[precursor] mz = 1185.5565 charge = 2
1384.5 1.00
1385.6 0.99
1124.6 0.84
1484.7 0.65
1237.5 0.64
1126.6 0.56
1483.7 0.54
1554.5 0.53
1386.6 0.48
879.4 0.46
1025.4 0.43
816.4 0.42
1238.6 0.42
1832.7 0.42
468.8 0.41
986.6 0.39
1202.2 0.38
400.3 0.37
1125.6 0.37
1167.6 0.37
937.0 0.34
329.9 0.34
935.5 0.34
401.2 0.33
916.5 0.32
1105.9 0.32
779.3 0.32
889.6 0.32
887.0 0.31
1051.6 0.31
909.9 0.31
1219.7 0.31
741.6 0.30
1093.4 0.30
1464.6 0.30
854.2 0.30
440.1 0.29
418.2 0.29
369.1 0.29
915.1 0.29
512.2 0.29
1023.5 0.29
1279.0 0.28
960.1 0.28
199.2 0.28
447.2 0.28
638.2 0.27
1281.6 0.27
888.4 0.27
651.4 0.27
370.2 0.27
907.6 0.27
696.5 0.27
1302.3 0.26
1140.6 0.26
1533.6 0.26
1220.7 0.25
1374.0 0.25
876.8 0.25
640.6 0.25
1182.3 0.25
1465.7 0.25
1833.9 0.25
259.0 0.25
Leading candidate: EAEELDEAVFLTSFEEINER
Estimated probability: 90%
Chemical formula: C103H156N24O40
Theoretical neutral mass: 2369.0911 Da
Intensity explained: 30%
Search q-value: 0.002
From protein: Cardiomyopathy-associated protein 5 (CMYA5, Q8N3K9)
Order not shown by the fragments: E1-E3, E4-E7, S13-I17, N18-R20
Annotated peaks: y3 at 418.2, y8 at 1023.5, y9 at 1124.6, y10 at 1237.5, y11 at 1384.5, y12 at 1483.7, y13 at 1554.5, b3 at 329.9, b7 at 816.4, b9 at 986.6, y9 13C at 1125.6, y10 13C at 1238.6, y11 13C at 1385.6

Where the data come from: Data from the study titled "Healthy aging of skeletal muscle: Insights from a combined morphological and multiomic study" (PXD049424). Sample from Homo sapiens. Conditions of this sample: material: skeletal muscle biopsy; clinical group: healthy (no neuromuscular disorder); extract: whole tissue protein lysate, tryptic digest. Digestion enzyme: trypsin. Run on Orbitrap Fusion Lumos, fragmented with HCD. Fragment tolerance: 0.5 m/z.